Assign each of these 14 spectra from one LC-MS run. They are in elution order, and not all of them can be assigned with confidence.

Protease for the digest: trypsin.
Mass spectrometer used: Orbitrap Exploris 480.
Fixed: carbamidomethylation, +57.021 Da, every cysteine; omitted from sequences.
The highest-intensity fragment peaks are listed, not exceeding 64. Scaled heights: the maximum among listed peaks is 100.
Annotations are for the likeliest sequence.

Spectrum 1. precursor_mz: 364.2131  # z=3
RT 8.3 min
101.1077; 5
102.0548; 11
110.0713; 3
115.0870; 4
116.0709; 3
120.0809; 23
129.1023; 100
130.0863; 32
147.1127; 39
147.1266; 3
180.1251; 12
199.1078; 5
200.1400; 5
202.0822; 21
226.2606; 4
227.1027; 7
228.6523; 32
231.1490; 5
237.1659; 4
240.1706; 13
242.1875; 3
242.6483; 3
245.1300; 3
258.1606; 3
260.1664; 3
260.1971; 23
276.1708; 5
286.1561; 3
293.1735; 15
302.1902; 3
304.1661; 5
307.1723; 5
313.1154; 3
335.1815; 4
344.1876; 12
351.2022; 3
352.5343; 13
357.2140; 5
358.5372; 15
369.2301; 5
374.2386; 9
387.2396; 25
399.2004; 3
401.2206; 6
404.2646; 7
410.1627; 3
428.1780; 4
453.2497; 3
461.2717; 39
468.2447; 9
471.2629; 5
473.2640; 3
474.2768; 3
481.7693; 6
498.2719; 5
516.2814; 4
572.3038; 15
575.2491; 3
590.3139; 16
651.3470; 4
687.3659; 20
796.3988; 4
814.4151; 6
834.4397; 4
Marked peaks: 147.11 is y1 | 260.20 is y2 | 374.24 is y3 | 461.27 is y4 | 590.31 is y5 | 687.37 is y6 | 344.19 is y6^2 | 834.44 is y7 | 481.77 is y8^2 | 129.10 is b2^2 | 404.26 is b3 | 130.09 is y1-NH3 | 242.19 is y2-H2O | 357.21 is y3-NH3 | 572.30 is y5-H2O | 335.18 is y6-H2O^2 | 240.17 is b2-NH3 | 387.24 is b3-NH3 | 242.65 is b4-NH3^2 | 307.17 is b5-NH3^2 | 814.42 is b7-NH3 | 101.11 is a1 | 358.54 is precursor-NH3^3 | 199.11 is internal PE-CO | 202.08 is internal SN | 227.10 is internal PE | 245.13 is internal FP | 276.17 is internal KF | 428.18 is internal PESN | 102.05 is imm. E | 120.08 is imm. F
Best hit: KKFPESNLK
Reliability: 0.99
Calculated monoisotopic mass: 1089.6182 Da; Observed mass: 1089.617 Da; Order not shown by the fragments: none

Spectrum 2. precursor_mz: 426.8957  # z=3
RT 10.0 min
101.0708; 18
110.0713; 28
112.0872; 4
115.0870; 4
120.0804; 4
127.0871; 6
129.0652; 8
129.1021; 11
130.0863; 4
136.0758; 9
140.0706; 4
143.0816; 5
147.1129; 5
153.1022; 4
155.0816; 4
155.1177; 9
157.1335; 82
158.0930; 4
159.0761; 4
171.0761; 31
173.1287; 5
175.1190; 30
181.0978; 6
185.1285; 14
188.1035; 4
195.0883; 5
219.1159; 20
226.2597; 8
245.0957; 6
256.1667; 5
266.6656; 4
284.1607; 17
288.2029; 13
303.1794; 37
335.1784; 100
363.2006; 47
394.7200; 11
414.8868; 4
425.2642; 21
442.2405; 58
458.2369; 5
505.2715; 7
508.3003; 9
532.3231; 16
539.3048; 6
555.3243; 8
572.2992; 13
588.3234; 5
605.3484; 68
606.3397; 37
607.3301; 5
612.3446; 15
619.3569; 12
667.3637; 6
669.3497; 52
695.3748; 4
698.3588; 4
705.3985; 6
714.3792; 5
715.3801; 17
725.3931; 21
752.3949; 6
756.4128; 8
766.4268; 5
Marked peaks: 175.12 is y1 | 532.32 is y4 | 266.67 is y4^2 | 619.36 is y5 | 756.41 is y6 | 158.09 is y1-NH3 | 101.07 is a1 | 110.07 is imm. H | 112.09 is imm. R-NH3 | 120.08 is imm. F
Best hit: QTVGHHSPLFR
Reliability: 0.90
Calculated monoisotopic mass: 1277.6629 Da; Observed mass: 1277.665 Da; Order not shown by the fragments: Q1-H5, P8-F10

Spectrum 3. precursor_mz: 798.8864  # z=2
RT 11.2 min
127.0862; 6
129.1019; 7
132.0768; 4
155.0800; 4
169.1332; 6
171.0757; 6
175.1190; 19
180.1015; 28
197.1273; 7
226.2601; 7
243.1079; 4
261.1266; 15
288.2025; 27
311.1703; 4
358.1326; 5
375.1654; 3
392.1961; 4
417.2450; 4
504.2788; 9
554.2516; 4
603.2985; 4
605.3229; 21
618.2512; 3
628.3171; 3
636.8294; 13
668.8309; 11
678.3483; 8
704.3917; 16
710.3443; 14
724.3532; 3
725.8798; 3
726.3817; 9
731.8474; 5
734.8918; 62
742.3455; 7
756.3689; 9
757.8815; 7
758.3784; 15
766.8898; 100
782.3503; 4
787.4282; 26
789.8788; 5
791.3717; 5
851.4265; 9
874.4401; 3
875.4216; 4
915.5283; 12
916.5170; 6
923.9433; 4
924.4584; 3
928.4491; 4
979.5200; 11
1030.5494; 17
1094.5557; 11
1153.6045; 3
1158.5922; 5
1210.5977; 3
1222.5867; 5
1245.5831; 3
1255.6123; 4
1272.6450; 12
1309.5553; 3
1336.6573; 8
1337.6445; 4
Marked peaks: 175.12 is y1 | 288.20 is y2 | 417.25 is y3 | 504.28 is y4 | 605.32 is y5 | 704.39 is y6 | 851.43 is y7 | 979.52 is y8 | 1094.56 is y9 | 1222.59 is y10 | 1336.66 is y11 | 668.83 is y11^2 | 742.35 is y12^2 | 261.13 is b2 | 375.17 is b3 | 618.25 is b5 | 1309.56 is b11 | 787.43 is y7-CH4SO | 915.53 is y8-CH4SO | 1030.55 is y9-CH4SO | 603.30 is y10-NH3^2 | 1272.65 is y11-CH4SO | 636.83 is y11-CH4SO^2 | 710.34 is y12-CH4SO^2 | 197.13 is b2-CH4SO | 311.17 is b3-CH4SO | 554.25 is b5-CH4SO | 928.45 is b8-CH4SO | 766.89 is precursor-CH4SO^2 | 789.88 is precursor-H2O^2 | 358.13 is internal NQD
Best hit: LM[Oxidation]NQDKM[Oxidation]VTSELR
Reliability: 0.99
Calculated monoisotopic mass: 1595.7647 Da; Observed mass: 1595.758 Da; Order not shown by the fragments: none

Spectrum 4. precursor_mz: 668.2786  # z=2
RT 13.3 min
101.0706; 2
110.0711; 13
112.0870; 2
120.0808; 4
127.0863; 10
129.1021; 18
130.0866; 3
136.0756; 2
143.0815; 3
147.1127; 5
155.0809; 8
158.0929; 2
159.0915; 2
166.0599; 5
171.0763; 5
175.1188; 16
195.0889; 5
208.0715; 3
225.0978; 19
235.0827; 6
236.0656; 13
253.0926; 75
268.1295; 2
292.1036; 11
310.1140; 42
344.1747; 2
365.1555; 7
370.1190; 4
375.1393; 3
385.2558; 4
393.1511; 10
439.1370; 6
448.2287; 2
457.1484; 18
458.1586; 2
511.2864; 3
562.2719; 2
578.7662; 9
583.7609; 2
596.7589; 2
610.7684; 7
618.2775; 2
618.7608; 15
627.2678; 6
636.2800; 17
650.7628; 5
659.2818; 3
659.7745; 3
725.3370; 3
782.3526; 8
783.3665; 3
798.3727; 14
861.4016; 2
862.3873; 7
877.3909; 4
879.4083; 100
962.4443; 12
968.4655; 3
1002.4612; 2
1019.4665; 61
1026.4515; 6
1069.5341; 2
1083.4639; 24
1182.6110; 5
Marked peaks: 175.12 is y1 | 448.23 is y3 | 562.27 is y4 | 725.34 is y5 | 782.35 is y6 | 879.41 is y7 | 1026.45 is y8 | 1083.46 is y9 | 610.77 is y10^2 | 253.09 is b2 | 310.11 is b3 | 457.15 is b4 | 158.09 is y1-NH3 | 344.17 is y2-NH3 | 861.40 is y7-H2O | 862.39 is y7-NH3 | 962.44 is y8-CH4SO | 1019.47 is y9-CH4SO | 578.77 is y10-CH4SO^2 | 235.08 is b2-H2O | 292.10 is b3-H2O | 393.15 is b4-CH4SO | 439.14 is b4-H2O | 225.10 is a2 | 636.28 is precursor-CH4SO^2 | 127.09 is internal PG-CO | 155.08 is internal PG | 195.09 is internal HG | 110.07 is imm. H | 112.09 is imm. R-NH3 | 136.08 is imm. Y | 159.09 is imm. W
Best hit: DHGM[Oxidation]PGYNSWR
Reliability: 0.99
Calculated monoisotopic mass: 1334.5462 Da; Observed mass: 1334.543 Da; Order not shown by the fragments: S9-W10

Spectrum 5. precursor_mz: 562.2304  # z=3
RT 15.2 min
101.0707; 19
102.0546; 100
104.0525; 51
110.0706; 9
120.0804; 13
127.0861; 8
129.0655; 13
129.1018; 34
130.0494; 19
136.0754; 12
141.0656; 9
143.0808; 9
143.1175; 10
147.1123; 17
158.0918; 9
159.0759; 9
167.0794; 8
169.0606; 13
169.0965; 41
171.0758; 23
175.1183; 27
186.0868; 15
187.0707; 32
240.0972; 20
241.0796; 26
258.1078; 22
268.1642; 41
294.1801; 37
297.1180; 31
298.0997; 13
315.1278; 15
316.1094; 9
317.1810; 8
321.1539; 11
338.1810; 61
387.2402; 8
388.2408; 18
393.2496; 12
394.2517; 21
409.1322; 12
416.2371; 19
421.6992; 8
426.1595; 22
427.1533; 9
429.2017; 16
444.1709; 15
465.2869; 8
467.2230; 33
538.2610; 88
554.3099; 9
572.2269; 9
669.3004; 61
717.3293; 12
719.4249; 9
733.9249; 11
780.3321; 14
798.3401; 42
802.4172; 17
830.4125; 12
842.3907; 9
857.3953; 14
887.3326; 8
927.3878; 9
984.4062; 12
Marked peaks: 175.12 is y1 | 338.18 is y2 | 467.22 is y3 | 538.26 is y4 | 669.30 is y5 | 798.34 is y6 | 927.39 is y7 | 984.41 is y8 | 187.07 is b2 | 315.13 is b3 | 444.17 is b4 | 572.23 is b5 | 887.33 is b8 | 158.09 is y1-NH3 | 321.15 is y2-NH3 | 780.33 is y6-H2O | 169.06 is b2-H2O | 297.12 is b3-H2O | 298.10 is b3-NH3 | 426.16 is b4-H2O | 102.05 is a1 | 159.08 is a2 | 186.09 is internal GQ | 240.10 is internal QE-H2O | 258.11 is internal QE | 101.07 is imm. Q | 104.05 is imm. M | 136.08 is imm. Y
Best hit: EGQEQEGEEMAEYR
Reliability: 0.99
Calculated monoisotopic mass: 1683.6682 Da; Observed mass: 1683.669 Da; Order not shown by the fragments: E1-G2

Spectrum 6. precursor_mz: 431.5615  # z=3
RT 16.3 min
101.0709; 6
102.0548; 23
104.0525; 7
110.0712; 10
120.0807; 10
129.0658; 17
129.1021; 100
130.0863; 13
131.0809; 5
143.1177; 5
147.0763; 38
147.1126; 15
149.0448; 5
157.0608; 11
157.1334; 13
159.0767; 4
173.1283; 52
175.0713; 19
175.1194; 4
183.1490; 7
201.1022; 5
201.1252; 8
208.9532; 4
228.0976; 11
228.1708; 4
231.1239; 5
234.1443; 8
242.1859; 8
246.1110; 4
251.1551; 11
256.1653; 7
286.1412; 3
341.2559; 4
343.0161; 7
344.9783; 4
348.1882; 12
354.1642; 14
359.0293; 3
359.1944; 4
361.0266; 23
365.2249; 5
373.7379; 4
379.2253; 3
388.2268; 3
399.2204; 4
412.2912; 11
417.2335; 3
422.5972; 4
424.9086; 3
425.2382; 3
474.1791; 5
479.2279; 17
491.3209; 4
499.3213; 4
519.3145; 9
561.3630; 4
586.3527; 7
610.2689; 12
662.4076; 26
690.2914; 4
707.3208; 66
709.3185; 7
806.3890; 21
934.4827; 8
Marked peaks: 147.11 is y1 | 234.14 is y2 | 348.19 is y3 | 479.23 is y4 | 610.27 is y5 | 707.32 is y6 | 354.16 is y6^2 | 806.39 is y7 | 934.48 is y8 | 175.07 is b2 | 246.11 is b3 | 359.19 is b4 | 586.35 is b6 | 129.10 is y1-H2O | 130.09 is y1-NH3 | 690.29 is y6-NH3 | 157.06 is b2-H2O | 228.10 is b3-H2O | 147.08 is a2 | 341.26 is internal IKV | 412.29 is internal AIKV | 104.05 is imm. M
Best hit: SSAIKVPMMNSK
Reliability: 0.99
Calculated monoisotopic mass: 1291.6628 Da; Observed mass: 1291.663 Da; Order not shown by the fragments: none

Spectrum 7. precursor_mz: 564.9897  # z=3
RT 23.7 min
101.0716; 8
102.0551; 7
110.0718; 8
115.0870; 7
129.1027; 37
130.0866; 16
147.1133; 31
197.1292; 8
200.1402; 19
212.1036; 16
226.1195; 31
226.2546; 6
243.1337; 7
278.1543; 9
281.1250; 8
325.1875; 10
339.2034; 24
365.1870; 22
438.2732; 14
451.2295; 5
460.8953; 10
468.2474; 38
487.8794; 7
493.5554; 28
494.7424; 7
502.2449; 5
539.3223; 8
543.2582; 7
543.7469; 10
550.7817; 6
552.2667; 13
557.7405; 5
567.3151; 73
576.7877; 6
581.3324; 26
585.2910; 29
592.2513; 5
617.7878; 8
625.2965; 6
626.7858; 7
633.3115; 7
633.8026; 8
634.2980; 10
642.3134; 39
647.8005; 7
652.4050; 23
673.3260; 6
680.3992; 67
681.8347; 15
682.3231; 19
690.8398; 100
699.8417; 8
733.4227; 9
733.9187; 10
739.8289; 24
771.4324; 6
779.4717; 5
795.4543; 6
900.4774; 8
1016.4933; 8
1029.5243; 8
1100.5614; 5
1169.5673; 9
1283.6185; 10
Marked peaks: 147.11 is y1 | 733.42 is y12^2 | 1029.52 is b9 | 129.10 is y1-H2O | 130.09 is y1-NH3 | 200.14 is a2 | 102.06 is imm. E | 733.92 is y12^2 M+1
Best hit: NLENTVKETIKYLK
Reliability: 0.60
Observed mass: 1691.947 Da

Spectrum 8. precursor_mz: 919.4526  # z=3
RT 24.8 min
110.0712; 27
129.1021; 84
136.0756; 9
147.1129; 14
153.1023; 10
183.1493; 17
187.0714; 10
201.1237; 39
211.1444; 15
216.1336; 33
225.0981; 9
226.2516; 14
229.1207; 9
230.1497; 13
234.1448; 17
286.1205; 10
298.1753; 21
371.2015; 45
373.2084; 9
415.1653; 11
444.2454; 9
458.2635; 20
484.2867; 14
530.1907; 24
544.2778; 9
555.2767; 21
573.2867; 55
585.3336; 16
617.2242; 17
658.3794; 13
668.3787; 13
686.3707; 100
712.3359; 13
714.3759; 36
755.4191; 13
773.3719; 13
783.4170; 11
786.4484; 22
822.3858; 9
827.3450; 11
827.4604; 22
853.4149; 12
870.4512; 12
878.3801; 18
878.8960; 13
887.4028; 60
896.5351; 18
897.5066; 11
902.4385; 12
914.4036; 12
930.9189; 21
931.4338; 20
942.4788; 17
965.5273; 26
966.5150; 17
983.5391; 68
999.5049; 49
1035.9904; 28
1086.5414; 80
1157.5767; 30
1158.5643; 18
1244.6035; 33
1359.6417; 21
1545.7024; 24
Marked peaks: 147.11 is y1 | 234.14 is y2 | 371.20 is y3 | 484.29 is y4 | 585.33 is y5 | 714.38 is y6 | 827.46 is y7 | 942.48 is y8 | 999.50 is y9 | 1086.54 is y10 | 1157.58 is y11 | 1244.60 is y12 | 1359.64 is y13 | 1545.70 is y15 | 887.40 is y17^2 | 930.92 is y18^2 | 1035.99 is y20^2 | 229.12 is b2 | 444.25 is b4 | 573.29 is b5 | 686.37 is b6 | 783.42 is b7 | 983.54 is b9 | 129.10 is y1-H2O | 216.13 is y2-H2O | 878.90 is y17-NH3^2 | 555.28 is b5-H2O | 965.53 is b9-H2O | 966.52 is b9-NH3 | 201.12 is a2 | 658.38 is a6 | 183.15 is internal IP-CO | 187.07 is internal GE | 211.14 is internal IP | 225.10 is internal HS | 286.12 is internal PMG | 298.18 is internal PLS | 415.17 is internal PMGE | 458.26 is internal ISKE | 530.19 is internal PMGED | 617.22 is internal PMGEDS | 110.07 is imm. H
Best hit: DISKEIPLSPMGEDSASGDIETLHSK
Reliability: 0.90
Calculated monoisotopic mass: 2755.3222 Da; Observed mass: 2755.336 Da; Order not shown by the fragments: D1-I2, S3-K4, P10-M11, G12-E13

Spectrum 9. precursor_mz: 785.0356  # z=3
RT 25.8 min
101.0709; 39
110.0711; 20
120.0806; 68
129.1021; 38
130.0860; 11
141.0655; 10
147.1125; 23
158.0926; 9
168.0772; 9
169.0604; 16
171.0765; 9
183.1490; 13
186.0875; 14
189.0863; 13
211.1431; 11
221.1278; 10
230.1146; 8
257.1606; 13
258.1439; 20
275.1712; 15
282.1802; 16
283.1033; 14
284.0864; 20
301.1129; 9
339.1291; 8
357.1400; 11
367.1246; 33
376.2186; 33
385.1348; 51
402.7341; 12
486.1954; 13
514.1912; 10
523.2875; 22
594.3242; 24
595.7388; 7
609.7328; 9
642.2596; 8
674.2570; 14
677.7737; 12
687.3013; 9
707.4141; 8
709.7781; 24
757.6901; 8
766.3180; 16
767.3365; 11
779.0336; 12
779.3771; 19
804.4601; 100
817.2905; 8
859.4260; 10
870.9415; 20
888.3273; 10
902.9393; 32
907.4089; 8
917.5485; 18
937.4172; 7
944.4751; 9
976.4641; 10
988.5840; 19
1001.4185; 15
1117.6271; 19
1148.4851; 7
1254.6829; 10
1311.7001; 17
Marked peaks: 147.11 is y1 | 275.17 is y2 | 376.22 is y3 | 523.29 is y4 | 594.32 is y5 | 707.41 is y6 | 804.46 is y7 | 402.73 is y7^2 | 917.55 is y8 | 988.58 is y9 | 1117.63 is y10 | 1254.68 is y11 | 1311.70 is y12 | 859.43 is y15^2 | 902.94 is y16^2 | 976.46 is y17^2 | 186.09 is b2 | 301.11 is b3 | 129.10 is y1-H2O | 130.09 is y1-NH3 | 257.16 is y2-H2O | 258.14 is y2-NH3 | 870.94 is y16-CH4SO^2 | 944.48 is y17-CH4SO^2 | 168.08 is b2-H2O | 169.06 is b2-NH3 | 283.10 is b3-H2O | 284.09 is b3-NH3 | 385.13 is b4-NH3 | 609.73 is b11-H2O^2 | 674.26 is b12-H2O^2 | 709.78 is b13-H2O^2 | 766.32 is b14-H2O^2 | 101.07 is a1 | 158.09 is a2 | 779.03 is precursor-H2O^3 | 183.15 is internal LP-CO | 211.14 is internal LP | 230.11 is internal TQ | 282.18 is internal ALP | 110.07 is imm. H | 120.08 is imm. F
Best hit: QGDTFSCM[Oxidation]VGHEALPLAFTQK
Reliability: 0.99
Calculated monoisotopic mass: 2352.0879 Da; Observed mass: 2352.085 Da; Order not shown by the fragments: Q1-G2, C7-V9

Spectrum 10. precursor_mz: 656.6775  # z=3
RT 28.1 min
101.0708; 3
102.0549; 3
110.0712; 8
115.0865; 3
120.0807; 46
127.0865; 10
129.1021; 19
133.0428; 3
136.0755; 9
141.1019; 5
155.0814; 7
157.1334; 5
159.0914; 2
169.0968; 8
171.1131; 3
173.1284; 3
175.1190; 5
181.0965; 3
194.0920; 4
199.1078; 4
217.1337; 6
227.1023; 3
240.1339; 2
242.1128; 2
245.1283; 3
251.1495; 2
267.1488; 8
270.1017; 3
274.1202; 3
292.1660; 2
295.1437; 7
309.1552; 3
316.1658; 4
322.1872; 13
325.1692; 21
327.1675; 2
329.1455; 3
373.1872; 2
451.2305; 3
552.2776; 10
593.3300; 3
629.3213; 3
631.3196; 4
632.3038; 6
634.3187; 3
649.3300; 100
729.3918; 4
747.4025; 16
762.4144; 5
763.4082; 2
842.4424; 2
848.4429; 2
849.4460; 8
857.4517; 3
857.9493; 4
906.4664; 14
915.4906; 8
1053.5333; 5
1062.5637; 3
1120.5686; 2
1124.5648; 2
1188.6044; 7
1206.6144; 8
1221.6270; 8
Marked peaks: 175.12 is y1 | 322.19 is y2 | 451.23 is y3 | 552.28 is y4 | 649.33 is y5 | 325.17 is y5^2 | 762.41 is y6 | 849.45 is y7 | 906.47 is y8 | 1053.53 is y9 | 1124.56 is y10 | 1221.63 is y11 | 155.08 is b2 | 242.11 is b3 | 634.32 is b6 | 747.40 is b7 | 915.49 is b9 | 1062.56 is b10 | 1206.61 is b12 | 631.32 is y5-H2O | 632.30 is y5-NH3 | 316.17 is y5-H2O^2 | 729.39 is b7-H2O | 1188.60 is b12-H2O | 127.09 is a2 | 141.10 is internal PA-CO | 169.10 is internal PA | 171.11 is internal PT-CO | 181.10 is internal PT-H2O | 199.11 is internal PT | 292.17 is internal YK | 373.19 is internal PAFG | 102.05 is imm. E | 120.08 is imm. F | 136.08 is imm. Y
Best hit: GPSTYKIPAFGSIPTEFR
Reliability: 0.99
Calculated monoisotopic mass: 1967.0153 Da; Observed mass: 1967.011 Da; Order not shown by the fragments: G1-P2, T4-K6

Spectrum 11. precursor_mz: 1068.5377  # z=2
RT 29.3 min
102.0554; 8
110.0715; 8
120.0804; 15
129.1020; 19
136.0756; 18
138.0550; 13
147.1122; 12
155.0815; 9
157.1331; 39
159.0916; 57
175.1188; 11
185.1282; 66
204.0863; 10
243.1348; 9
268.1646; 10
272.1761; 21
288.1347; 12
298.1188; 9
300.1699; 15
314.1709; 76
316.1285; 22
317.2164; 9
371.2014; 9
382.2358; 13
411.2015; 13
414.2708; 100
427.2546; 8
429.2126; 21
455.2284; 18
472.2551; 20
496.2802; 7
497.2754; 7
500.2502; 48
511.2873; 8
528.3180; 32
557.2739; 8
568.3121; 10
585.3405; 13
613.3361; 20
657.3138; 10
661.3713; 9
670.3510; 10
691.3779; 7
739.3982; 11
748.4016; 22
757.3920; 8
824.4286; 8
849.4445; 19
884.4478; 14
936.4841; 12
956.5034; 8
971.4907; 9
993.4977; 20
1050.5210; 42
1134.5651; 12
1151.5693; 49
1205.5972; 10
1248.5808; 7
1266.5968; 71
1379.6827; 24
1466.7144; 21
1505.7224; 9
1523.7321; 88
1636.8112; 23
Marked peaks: 147.11 is y1 | 317.22 is y3 | 414.27 is y4 | 528.32 is y5 | 691.38 is y6 | 748.40 is y7 | 849.44 is y8 | 936.48 is y9 | 993.50 is y10 | 1050.52 is y11 | 1151.57 is y12 | 1266.60 is y13 | 1379.68 is y14 | 1466.71 is y15 | 1523.73 is y16 | 1636.81 is y17 | 185.13 is b2 | 314.17 is b3 | 500.25 is b4 | 613.34 is b5 | 670.35 is b6 | 757.39 is b7 | 129.10 is y1-H2O | 511.29 is y5-NH3 | 1248.58 is y13-H2O | 1505.72 is y16-H2O | 157.13 is a2 | 472.26 is a4 | 585.34 is a5 | 155.08 is internal PG | 243.13 is internal LE | 268.16 is internal PGL | 272.18 is internal WL-CO | 288.13 is internal EW-CO | 298.12 is internal EW-H2O | 300.17 is internal WL | 316.13 is internal EW | 411.20 is internal LEW-H2O | 429.21 is internal LEW | 102.06 is imm. E | 136.08 is imm. Y | 159.09 is imm. W
Best hit: ALEWLGSIDTGGSTGYNPGLK
Reliability: 0.99
Calculated monoisotopic mass: 2135.0535 Da; Observed mass: 2135.061 Da; Order not shown by the fragments: A1-L2, G19-L20

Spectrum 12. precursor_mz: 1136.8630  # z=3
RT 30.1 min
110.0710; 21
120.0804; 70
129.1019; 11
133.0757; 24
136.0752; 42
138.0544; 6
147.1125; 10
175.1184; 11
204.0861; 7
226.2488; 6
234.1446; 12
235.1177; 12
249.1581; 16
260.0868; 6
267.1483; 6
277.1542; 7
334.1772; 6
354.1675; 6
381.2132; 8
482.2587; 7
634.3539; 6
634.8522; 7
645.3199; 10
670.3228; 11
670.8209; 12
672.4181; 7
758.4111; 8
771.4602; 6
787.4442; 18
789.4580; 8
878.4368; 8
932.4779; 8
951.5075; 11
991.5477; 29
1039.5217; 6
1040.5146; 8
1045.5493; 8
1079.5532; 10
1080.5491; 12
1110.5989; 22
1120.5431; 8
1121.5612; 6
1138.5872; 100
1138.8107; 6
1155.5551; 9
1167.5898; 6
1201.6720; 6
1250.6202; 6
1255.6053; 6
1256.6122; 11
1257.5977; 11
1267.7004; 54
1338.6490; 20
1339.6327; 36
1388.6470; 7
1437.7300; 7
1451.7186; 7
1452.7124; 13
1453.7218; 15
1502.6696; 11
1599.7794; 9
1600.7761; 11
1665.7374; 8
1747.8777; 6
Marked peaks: 147.11 is y1 | 234.14 is y2 | 381.21 is y3 | 482.26 is y4 | 645.32 is y5 | 758.41 is y6 | 1039.52 is y9 | 1255.61 is y11 | 672.42 is b6 | 787.44 is b7 | 1079.55 is b9 | 1338.65 is b12 | 1451.72 is b13 | 129.10 is y1-H2O | 878.44 is y7-NH3 | 120.08 is b2-NH3^2 | 260.09 is internal SGD | 110.07 is imm. H | 136.08 is imm. Y | 1080.55 is b9 M+1
Best hit: RVGVFLDYESGDIFFYNMTDGSHIYTFSK
Reliability: 0.90
Calculated monoisotopic mass: 3407.5809 Da; Observed mass: 3407.567 Da; Order not shown by the fragments: R1-L6, Y8-E9, S10-D12, F14-M18, T19-D20, G21-H23

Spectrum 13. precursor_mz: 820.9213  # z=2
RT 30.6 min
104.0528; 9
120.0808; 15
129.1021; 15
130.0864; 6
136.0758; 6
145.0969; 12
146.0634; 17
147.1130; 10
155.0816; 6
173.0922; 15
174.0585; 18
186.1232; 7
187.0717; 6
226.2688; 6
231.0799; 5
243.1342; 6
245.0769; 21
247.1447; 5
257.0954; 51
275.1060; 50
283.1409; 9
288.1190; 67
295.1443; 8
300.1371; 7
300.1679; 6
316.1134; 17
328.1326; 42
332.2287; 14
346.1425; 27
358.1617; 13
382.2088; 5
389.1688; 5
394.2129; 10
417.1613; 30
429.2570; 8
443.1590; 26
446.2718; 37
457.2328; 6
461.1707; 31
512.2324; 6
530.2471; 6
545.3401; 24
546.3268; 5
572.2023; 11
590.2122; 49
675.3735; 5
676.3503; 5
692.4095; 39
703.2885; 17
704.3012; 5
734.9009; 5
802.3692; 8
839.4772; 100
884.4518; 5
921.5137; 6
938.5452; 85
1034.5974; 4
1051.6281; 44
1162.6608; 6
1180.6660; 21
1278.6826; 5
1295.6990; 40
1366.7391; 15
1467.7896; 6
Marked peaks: 147.11 is y1 | 332.23 is y3 | 446.27 is y4 | 545.34 is y5 | 692.41 is y6 | 839.48 is y7 | 938.55 is y8 | 1051.63 is y9 | 1180.67 is y10 | 1295.70 is y11 | 1366.74 is y12 | 1467.79 is y13 | 174.06 is b1 | 275.11 is b2 | 346.14 is b3 | 461.17 is b4 | 590.21 is b5 | 802.37 is b7 | 129.10 is y1-H2O | 130.09 is y1-NH3 | 921.51 is y8-NH3 | 1034.60 is y9-NH3 | 1162.66 is y10-H2O | 1278.68 is y11-NH3 | 257.10 is b2-H2O | 328.13 is b3-H2O | 443.16 is b4-H2O | 572.20 is b5-H2O | 146.06 is a1 | 145.10 is internal TA-CO | 155.08 is internal TA-H2O | 173.09 is internal TA | 186.12 is internal GK | 187.07 is internal AD | 243.13 is internal EL | 245.08 is internal DE | 247.14 is internal VF | 288.12 is internal TAD | 295.14 is internal FF | 300.17 is internal NGK | 316.11 is internal ADE | 358.16 is internal DEL | 394.21 is internal VFF | 417.16 is internal TADE | 457.23 is internal DELV | 104.05 is imm. M | 120.08 is imm. F
Best hit: [Acetyl]-MTADELVFFVNGKK
Reliability: 0.99
Calculated monoisotopic mass: 1639.8280 Da; Observed mass: 1639.828 Da; Order not shown by the fragments: G12-K13

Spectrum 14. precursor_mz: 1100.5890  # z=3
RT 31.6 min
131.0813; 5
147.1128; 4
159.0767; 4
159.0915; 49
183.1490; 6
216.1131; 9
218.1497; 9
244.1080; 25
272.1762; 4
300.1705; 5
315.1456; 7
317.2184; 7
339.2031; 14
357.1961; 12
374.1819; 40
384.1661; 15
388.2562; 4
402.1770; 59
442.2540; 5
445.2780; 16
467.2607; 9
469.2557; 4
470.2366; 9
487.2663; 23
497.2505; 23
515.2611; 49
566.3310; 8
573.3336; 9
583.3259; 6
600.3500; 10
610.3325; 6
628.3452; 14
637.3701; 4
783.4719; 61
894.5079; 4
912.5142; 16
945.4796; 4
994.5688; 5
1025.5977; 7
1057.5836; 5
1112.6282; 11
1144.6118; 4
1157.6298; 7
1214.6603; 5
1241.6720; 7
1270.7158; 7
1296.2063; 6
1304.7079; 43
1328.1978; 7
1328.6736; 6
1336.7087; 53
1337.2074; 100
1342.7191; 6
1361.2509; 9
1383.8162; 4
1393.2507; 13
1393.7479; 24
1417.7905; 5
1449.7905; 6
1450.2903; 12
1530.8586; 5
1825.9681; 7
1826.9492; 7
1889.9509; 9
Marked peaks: 147.11 is y1 | 218.15 is y2 | 317.22 is y3 | 388.26 is y4 | 445.28 is y5 | 573.33 is y6 | 783.47 is y8 | 912.51 is y9 | 1025.60 is y10 | 1112.63 is y11 | 1241.67 is y12 | 1342.72 is y13 | 1214.66 is y22^2 | 1336.71 is y24^2 | 1393.25 is y25^2 | 1449.79 is y26^2 | 159.08 is b2 | 402.18 is b4 | 515.26 is b5 | 628.35 is b6 | 894.51 is y9-H2O | 1304.71 is y24-CH4SO^2 | 1328.20 is y24-NH3^2 | 1361.25 is y25-CH4SO^2 | 1417.79 is y26-CH4SO^2 | 384.17 is b4-H2O | 497.25 is b5-H2O | 610.33 is b6-H2O | 131.08 is a2 | 374.18 is a4 | 487.27 is a5 | 600.35 is a6 | 216.11 is internal GW-CO | 244.11 is internal GW | 272.18 is internal WI-CO | 300.17 is internal WI | 315.15 is internal AGW | 339.20 is internal PLQ | 467.26 is internal PLQGA | 566.33 is internal PLQGAV | 159.09 is imm. W | 1337.21 is y24^2 M+1 | 1393.75 is y25^2 M+1 | 1450.29 is y26^2 M+1
Best hit: SAGWIIPM[Oxidation]GILRPYLSWTESLEPLQGAVAK
Reliability: 0.99
Calculated monoisotopic mass: 3298.7424 Da; Observed mass: 3298.745 Da; Order not shown by the fragments: S1-A2, G3-W4, P7-M8, G9-W17, P23-L24